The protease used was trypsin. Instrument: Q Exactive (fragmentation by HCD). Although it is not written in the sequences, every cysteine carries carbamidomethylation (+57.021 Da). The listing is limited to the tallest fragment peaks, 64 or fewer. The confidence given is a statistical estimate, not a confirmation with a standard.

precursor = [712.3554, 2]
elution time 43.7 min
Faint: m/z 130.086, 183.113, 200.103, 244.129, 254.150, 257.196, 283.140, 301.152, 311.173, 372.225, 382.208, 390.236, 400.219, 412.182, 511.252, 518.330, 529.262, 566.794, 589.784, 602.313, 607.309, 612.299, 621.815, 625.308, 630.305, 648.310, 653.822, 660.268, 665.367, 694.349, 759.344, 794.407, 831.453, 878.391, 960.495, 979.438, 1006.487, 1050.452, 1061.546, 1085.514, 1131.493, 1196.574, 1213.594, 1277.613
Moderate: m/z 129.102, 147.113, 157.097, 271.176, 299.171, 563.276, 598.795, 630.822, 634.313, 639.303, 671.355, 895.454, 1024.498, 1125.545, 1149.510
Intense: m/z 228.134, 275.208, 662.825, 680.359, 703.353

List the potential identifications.
VGAATETEM[Oxidation]KDKK
Confidence: very likely
Competing matches: -

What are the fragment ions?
[(147.113, "y1"), (275.208, "y2"), (390.236, "y3"), (518.330, "y4"), (665.367, "y5"), (794.407, "y6"), (895.454, "y7"), (1024.498, "y8"), (1125.545, "y9"), (563.276, "y9 2+"), (1196.574, "y10"), (598.795, "y10 2+"), (634.313, "y11 2+"), (662.825, "y12 2+"), (157.097, "b2"), (228.134, "b3"), (299.171, "b4"), (400.219, "b5"), (529.262, "b6"), (630.305, "b7"), (1149.510, "b11"), (1277.613, "b12"), (639.303, "b12 2+"), (130.086, "y1-NH3"), (257.196, "y2-H2O"), (372.225, "y3-H2O"), (831.453, "y7-CH4SO"), (960.495, "y8-CH4SO"), (1006.487, "y8-H2O"), (1061.546, "y9-CH4SO"), (566.794, "y10-CH4SO 2+"), (589.784, "y10-H2O 2+"), (625.308, "y11-H2O 2+"), (630.822, "y12-CH4SO 2+"), (653.822, "y12-H2O 2+"), (382.208, "b5-H2O"), (511.252, "b6-H2O"), (612.299, "b7-H2O"), (1085.514, "b11-CH4SO"), (1131.493, "b11-H2O"), (129.102, "a2"), (271.176, "a4"), (602.313, "a7"), (680.359, "precursor-CH4SO 2+"), (703.353, "precursor-H2O 2+"), (200.103, "internal GAA"), (244.129, "internal KD"), (301.152, "internal GAAT")]

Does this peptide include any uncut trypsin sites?
After K10 and K12; 2 in total.

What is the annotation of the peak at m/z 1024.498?
m/z 1024.498 is identified as y8, representing the last 8 residues (ETEMKDKK), charge 1+.

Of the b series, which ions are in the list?
b2, b3, b4, b5, b6, b7, b11 and b12.